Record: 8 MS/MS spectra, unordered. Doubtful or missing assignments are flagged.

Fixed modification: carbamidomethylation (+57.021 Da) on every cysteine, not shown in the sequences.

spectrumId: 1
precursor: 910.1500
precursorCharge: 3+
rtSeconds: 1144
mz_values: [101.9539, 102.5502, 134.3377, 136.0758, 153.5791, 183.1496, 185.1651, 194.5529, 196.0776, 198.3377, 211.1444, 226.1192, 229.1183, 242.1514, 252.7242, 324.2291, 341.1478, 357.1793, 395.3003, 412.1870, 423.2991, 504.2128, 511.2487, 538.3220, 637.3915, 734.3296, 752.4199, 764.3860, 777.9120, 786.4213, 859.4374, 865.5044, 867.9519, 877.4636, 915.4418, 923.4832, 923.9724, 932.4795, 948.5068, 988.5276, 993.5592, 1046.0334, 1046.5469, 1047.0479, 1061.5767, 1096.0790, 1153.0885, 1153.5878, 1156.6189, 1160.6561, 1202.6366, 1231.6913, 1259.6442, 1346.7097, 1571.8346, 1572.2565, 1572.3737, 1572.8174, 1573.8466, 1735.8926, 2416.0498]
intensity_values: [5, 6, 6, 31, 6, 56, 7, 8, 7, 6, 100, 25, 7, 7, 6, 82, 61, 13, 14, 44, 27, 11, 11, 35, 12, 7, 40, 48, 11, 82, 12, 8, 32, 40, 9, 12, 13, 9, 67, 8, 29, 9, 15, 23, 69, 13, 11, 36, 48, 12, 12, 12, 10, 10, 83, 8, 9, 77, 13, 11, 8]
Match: PLLVDVDLQYPQDAVLALTQNHHK selected as M+1
Est. probability: 80%
Also possible: PLLVDVDLQ(+0.98)YPQDAVLALTQNHHK (5%)
The 1 Da shift has two readings: isotope or deamidation.
Precursor neutral mass: 2727.428 Da (M+1 peak)
Peak labels for the first candidate: {"211.1444": "b2", "1571.8346": "y14", "324.2291": "b3", "786.4213": "y14^2", "1061.5767": "y9", "948.5068": "y8", "341.1478": "PQD internal", "183.1496": "a2", "764.3860": "y6", "1156.6189": "b10", "752.4199": "b7", "877.4636": "y7", "1153.5878": "y20^2 isotope", "538.3220": "b5", "867.9519": "y15^2", "136.0758": "imm(Y)", "993.5592": "b9", "423.2991": "b4", "226.1192": "PQ internal", "395.3003": "a4", "357.1793": "DLQ internal", "1202.6366": "y21^2", "637.3915": "b6", "1231.6913": "y11", "923.4832": "y16-NH3^2", "1160.6561": "y10", "1153.0885": "y20^2", "511.2487": "PQDAV internal", "777.9120": "y14-NH3^2", "504.2128": "YPQD internal", "1346.7097": "y12", "1046.0334": "y18^2", "988.5276": "y17^2", "865.5044": "b8", "229.1183": "DL internal", "242.1514": "LQ internal"}

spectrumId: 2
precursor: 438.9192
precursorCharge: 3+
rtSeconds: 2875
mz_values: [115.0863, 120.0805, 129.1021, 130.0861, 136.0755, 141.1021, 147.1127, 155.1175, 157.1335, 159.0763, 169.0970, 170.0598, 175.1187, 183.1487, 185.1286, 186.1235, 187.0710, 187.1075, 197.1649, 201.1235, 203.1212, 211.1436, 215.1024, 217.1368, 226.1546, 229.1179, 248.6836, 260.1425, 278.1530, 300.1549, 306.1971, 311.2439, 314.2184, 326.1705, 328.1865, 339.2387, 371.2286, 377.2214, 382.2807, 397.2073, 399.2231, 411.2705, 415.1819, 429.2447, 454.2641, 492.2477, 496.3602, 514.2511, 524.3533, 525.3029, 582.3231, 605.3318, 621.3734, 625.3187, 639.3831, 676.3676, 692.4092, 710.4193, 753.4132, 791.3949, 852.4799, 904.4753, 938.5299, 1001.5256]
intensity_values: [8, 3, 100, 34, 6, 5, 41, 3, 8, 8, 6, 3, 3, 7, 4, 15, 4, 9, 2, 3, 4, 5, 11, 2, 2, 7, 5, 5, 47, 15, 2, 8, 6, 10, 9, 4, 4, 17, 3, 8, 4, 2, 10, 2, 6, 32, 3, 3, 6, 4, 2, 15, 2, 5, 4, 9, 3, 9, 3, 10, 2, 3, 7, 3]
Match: GKKPLN(+0.98)ALDVMK
Est. probability: 99%
Chemical formula: C58H103N15O17S
Explained intensity: 87%
Precursor neutral mass: 1313.736 Da
Peak labels: {"129.1021": "y1-H2O", "278.1530": "y2", "147.1127": "y1", "130.0861": "y1-NH3", "492.2477": "y4", "377.2214": "y3", "300.1549": "LN(+0.98)A internal", "186.1235": "b2", "605.3318": "y5", "215.1024": "DV internal", "326.1705": "PLN(+0.98) internal", "415.1819": "N(+0.98)ALD internal", "791.3949": "y7", "187.1075": "DV-CO internal", "328.1865": "LDV internal", "676.3676": "y6", "710.4193": "b7", "157.1335": "AL-CO internal", "397.2073": "PLN(+0.98)A internal", "159.0763": "N(+0.98)A-CO internal", "938.5299": "b9", "229.1179": "LN(+0.98) internal", "183.1487": "PL-CO internal", "169.0970": "b2-NH3", "524.3533": "b5", "314.2184": "b3", "454.2641": "KPLN(+0.98) internal", "625.3187": "PLN(+0.98)ALD internal", "211.1436": "PL internal", "260.1425": "y2-H2O", "639.3831": "b6", "187.0710": "N(+0.98)A internal", "339.2387": "KPL internal", "399.2231": "ALDV internal", "185.1286": "AL internal", "496.3602": "a5", "1001.5256": "y9", "692.4092": "b7-H2O", "904.4753": "y8", "201.1235": "LN(+0.98)-CO internal", "621.3734": "b6-H2O", "411.2705": "b4", "226.1546": "KP internal"}

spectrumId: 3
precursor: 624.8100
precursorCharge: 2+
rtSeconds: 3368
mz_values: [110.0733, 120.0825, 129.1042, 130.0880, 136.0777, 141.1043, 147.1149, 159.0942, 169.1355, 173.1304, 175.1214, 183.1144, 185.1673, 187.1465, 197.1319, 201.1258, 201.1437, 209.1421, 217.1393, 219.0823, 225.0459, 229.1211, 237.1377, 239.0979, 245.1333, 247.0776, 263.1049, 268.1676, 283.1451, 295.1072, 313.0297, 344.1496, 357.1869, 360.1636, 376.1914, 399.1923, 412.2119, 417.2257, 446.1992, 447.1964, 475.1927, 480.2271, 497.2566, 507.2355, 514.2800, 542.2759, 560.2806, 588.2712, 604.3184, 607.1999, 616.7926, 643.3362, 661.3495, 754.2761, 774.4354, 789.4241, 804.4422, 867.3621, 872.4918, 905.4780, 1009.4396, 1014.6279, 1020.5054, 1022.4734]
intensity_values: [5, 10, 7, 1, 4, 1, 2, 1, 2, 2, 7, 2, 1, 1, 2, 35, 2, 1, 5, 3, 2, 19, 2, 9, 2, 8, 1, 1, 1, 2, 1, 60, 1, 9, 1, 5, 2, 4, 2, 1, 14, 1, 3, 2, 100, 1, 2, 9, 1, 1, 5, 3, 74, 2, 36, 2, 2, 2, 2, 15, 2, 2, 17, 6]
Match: DLDMLFPGGAGR
Est. probability: 99%
Chemical formula: C54H85N15O17S
Explained intensity: 82%
Precursor neutral mass: 1247.605 Da
Peak labels: {"514.2800": "y6", "661.3495": "y7", "344.1496": "b3", "774.4354": "y8", "201.1258": "a2", "229.1211": "b2", "1020.5054": "y10", "905.4780": "y9", "475.1927": "b4", "120.0825": "imm(F)", "588.2712": "b5", "360.1636": "LDM internal", "247.0776": "DM internal", "175.1214": "y1", "217.1393": "ML-CO internal", "417.2257": "y5", "219.0823": "DM-CO internal", "497.2566": "y6-NH3", "560.2806": "a5", "507.2355": "DMLF internal", "245.1333": "ML internal", "447.1964": "a4", "283.1451": "PGGA internal"}

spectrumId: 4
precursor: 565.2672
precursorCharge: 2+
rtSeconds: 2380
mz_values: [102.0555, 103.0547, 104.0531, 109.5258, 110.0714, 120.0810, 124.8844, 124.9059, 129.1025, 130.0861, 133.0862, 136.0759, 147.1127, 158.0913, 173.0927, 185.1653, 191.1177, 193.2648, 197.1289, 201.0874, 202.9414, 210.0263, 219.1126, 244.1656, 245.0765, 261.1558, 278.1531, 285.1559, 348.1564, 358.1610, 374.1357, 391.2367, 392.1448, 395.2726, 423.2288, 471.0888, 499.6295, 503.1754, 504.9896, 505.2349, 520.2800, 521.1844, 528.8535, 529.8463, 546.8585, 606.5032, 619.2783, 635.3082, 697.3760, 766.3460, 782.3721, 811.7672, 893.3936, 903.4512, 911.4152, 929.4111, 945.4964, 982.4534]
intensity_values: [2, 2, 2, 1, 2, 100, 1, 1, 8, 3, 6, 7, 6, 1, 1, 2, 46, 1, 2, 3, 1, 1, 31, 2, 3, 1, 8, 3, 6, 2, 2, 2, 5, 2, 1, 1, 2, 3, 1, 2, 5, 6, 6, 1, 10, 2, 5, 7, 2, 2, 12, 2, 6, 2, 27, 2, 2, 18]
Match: FAEFDQ(+0.98)IMK
Est. probability: 99%
Chemical formula: C52H76N10O16S
Explained intensity: 77%
Precursor neutral mass: 1128.520 Da
Peak labels: {"120.0810": "imm(F)", "191.1177": "a2", "219.1126": "b2", "911.4152": "y7", "982.4534": "y8", "782.3721": "y6", "278.1531": "y2", "129.1025": "y1-H2O", "635.3082": "y5", "147.1127": "y1", "348.1564": "b3", "521.1844": "EFDQ(+0.98) internal", "392.1448": "EFD internal", "520.2800": "y4", "201.0874": "AE internal", "130.0861": "y1-NH3", "245.0765": "DQ(+0.98) internal", "391.2367": "y3", "358.1610": "DQ(+0.98)I internal", "374.1357": "EFD-H2O internal", "104.0531": "imm(M)", "102.0555": "imm(E)", "173.0927": "AE-CO internal"}

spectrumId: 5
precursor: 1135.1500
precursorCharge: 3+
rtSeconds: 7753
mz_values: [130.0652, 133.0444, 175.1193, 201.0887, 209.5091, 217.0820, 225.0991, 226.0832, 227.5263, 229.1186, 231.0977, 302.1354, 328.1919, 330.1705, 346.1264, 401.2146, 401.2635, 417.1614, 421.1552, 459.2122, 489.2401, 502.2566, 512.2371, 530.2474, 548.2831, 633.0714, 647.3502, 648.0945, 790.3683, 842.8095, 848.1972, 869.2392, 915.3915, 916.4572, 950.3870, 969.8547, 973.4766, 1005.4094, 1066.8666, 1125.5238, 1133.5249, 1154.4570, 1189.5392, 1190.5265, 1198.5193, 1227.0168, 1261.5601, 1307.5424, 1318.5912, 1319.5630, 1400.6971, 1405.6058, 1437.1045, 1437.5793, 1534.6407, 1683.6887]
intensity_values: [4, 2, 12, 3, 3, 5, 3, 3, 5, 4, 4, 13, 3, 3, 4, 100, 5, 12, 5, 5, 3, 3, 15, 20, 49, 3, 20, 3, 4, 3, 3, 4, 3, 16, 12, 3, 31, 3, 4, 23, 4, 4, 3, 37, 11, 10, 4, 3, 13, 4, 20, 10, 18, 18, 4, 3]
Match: LDTEAPYCGPSSYNQGQESGAGCGPGDVFPER selected as M+1
Est. probability: 90%
Chemical formula: C142H208N40O54S2
Explained intensity: 78%
Precursor neutral mass: 3402.428 Da (M+1 peak)
Peak labels: {"401.2146": "y3", "548.2831": "y4", "1190.5265": "y11", "973.4766": "y9", "530.2474": "b5", "647.3502": "y5", "1437.1045": "y27^2", "916.4572": "y8", "512.2371": "b5-H2O", "302.1354": "TEA internal", "1318.5912": "y13", "950.3870": "b8", "417.1614": "DTEA internal", "175.1193": "y1", "1198.5193": "y23^2", "1227.0168": "y24^2", "1405.6058": "y14", "421.1552": "PYC internal", "217.0820": "DT internal", "459.2122": "b4", "231.0977": "TE internal", "1133.5249": "y10", "790.3683": "b7", "1261.5601": "y12", "346.1264": "DTE internal", "1534.6407": "y15", "229.1186": "b2", "330.1705": "b3", "915.3915": "y18-H2O^2", "1683.6887": "b15", "201.0887": "EA internal", "133.0444": "imm(C(cam))"}

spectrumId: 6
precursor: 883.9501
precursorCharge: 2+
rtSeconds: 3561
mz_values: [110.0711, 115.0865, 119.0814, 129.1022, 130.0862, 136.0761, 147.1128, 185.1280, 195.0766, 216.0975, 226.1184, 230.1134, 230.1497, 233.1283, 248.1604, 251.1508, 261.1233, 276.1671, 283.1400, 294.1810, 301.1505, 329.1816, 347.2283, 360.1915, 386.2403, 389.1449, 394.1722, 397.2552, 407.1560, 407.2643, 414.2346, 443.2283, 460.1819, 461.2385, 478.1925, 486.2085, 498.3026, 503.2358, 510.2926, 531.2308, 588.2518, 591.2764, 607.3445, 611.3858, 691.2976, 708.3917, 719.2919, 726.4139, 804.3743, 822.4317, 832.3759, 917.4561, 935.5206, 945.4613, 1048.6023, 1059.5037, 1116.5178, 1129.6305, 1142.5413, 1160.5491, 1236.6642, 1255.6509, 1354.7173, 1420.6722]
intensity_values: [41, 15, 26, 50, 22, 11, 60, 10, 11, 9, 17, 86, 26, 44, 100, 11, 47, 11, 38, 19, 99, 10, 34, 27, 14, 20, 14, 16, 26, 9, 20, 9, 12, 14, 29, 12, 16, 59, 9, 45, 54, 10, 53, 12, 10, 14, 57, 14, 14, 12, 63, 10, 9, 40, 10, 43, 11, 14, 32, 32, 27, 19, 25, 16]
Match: (-17.03)-QGPQHGMLINTPYVTK
Est. probability: 99%
Chemical formula: C79H123N21O23S
Explained intensity: 66%
Precursor neutral mass: 1765.886 Da
Peak labels: {"248.1604": "y2", "832.3759": "b8", "147.1128": "y1", "503.2358": "a5", "719.2919": "b7", "588.2518": "b6", "607.3445": "y5", "129.1022": "y1-H2O", "261.1233": "PY internal", "531.2308": "b5", "233.1283": "PY-CO internal", "1059.5037": "b10", "110.0711": "imm(H)", "945.4613": "b9", "283.1400": "GPQ internal", "347.2283": "y3", "1142.5413": "b11-H2O", "1160.5491": "b11", "1236.6642": "y11", "360.1915": "PYV internal", "230.1497": "y2-H2O", "130.0862": "y1-NH3", "226.1184": "PQ internal", "1420.6722": "b13", "394.1722": "b4", "461.2385": "TPYV internal", "708.3917": "y6", "822.4317": "y7", "136.0761": "imm(Y)", "329.1816": "INT internal", "1048.6023": "y9", "691.2976": "a7", "935.5206": "y8", "216.0975": "NT internal", "510.2926": "y4"}

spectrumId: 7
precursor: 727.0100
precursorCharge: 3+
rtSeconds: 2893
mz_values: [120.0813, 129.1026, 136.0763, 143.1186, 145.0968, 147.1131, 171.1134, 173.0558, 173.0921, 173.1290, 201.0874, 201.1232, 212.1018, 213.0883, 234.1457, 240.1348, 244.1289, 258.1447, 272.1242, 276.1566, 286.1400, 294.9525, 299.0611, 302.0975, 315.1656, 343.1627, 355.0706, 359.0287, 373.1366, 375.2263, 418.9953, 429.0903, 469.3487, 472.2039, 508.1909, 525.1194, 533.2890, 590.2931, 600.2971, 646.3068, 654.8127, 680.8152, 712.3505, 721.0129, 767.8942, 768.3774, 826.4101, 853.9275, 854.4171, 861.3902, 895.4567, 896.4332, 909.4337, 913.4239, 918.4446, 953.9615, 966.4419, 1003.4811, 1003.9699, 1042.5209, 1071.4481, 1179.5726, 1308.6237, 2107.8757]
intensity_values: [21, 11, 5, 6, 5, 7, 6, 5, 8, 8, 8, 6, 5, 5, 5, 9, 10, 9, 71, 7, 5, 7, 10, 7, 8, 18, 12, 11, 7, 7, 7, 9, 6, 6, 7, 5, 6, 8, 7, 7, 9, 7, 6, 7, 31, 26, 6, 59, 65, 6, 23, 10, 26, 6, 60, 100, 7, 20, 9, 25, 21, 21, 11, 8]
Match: GDVAEGDLIEHFSQFGTVEK selected as M+1
Est. probability: 90%
Chemical formula: C96H144N24O34
Explained intensity: 69%
Precursor neutral mass: 2178.008 Da (M+1 peak)
Peak labels: {"953.9615": "y17^2", "272.1242": "b3", "918.4446": "y16^2", "853.9275": "y15^2", "767.8942": "y13^2", "909.4337": "y16-H2O^2", "1042.5209": "y9", "895.4567": "y8", "1179.5726": "y10", "120.0813": "imm(F)", "1003.4811": "y18^2", "343.1627": "b4", "129.1026": "y1-H2O", "1308.6237": "y11", "244.1289": "a3", "654.8127": "y11^2", "258.1447": "y2-H2O", "590.2931": "y10^2", "173.1290": "TV-CO internal", "173.0921": "AE-CO internal", "201.0874": "AE internal", "315.1656": "a4", "276.1566": "y2", "646.3068": "y11-NH3^2", "302.0975": "EGD internal", "721.0129": "precursor-NH3^3", "147.1131": "y1", "375.2263": "y3", "373.1366": "AEGD internal", "201.1232": "TV internal", "533.2890": "y5", "171.1134": "VA internal", "472.2039": "b5", "143.1186": "VA-CO internal", "286.1400": "DVA internal", "173.0558": "b2"}

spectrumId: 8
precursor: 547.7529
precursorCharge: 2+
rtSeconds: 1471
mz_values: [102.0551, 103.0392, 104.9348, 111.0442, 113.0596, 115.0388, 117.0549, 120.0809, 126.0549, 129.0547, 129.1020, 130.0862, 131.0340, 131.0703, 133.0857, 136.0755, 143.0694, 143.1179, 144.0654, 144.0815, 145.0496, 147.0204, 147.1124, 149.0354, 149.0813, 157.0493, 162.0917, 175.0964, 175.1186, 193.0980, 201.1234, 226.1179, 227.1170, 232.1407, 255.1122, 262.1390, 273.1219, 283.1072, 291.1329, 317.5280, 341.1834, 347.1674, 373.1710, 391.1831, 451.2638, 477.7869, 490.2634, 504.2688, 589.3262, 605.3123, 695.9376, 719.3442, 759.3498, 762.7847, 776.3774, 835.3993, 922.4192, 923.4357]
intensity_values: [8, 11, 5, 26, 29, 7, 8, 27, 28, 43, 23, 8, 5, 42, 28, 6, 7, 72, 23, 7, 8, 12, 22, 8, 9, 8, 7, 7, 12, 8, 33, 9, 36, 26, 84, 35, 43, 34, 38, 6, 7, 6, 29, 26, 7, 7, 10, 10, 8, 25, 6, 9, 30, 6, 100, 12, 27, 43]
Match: (+42.01)-EFGNTLEDK
Est. probability: 99%
Chemical formula: C47H71N11O19
Explained intensity: 37%
Precursor neutral mass: 1093.491 Da
Peak labels: {"776.3774": "y7", "923.4357": "y8", "291.1329": "a2", "262.1390": "y2", "759.3498": "y7-NH3", "373.1710": "y3-H2O", "120.0809": "imm(F)", "391.1831": "y3", "605.3123": "y5", "129.1020": "y1-H2O", "144.0654": "a1", "147.1124": "y1", "504.2688": "y4", "719.3442": "y6", "102.0551": "imm(E)", "130.0862": "y1-NH3"}

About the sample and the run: The sample under study is from Homo sapiens. The proteins had been digested by trypsin. Tandem mass spectra were obtained by HCD.